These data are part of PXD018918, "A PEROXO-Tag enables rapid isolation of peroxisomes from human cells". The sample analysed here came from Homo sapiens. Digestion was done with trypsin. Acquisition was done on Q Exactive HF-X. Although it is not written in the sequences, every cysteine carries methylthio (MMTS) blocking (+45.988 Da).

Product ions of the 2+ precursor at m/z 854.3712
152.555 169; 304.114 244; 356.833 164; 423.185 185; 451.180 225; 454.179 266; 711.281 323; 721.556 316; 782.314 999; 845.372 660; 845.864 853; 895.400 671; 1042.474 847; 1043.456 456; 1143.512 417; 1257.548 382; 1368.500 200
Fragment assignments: b3 (304.114), a4 (423.185), b4 (451.180), y4 (454.179), y6 (711.281), y7 (782.314), precursor-H2O++ (845.372), precursor-NH3++ (845.864), y8 (895.400), y9 (1042.474), y10 (1143.512), y11 (1257.548)
Likeliest peptide: TSDFNTFLAQEGCTK
Confidence: near certain
Modifications: only the fixed ones | Chemical formula: C72H110N18O26S2 | Calculated mass: 1706.7280 Da | Mass error: -0.1 ppm | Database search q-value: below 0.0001 | Protein match: Cysteine and histidine-rich domain-containing protein 1 (CHORDC1, Q9UHD1) | Location: 199-213 | Protein's organism: Homo sapiens | Measured neutral mass: 1706.728 Da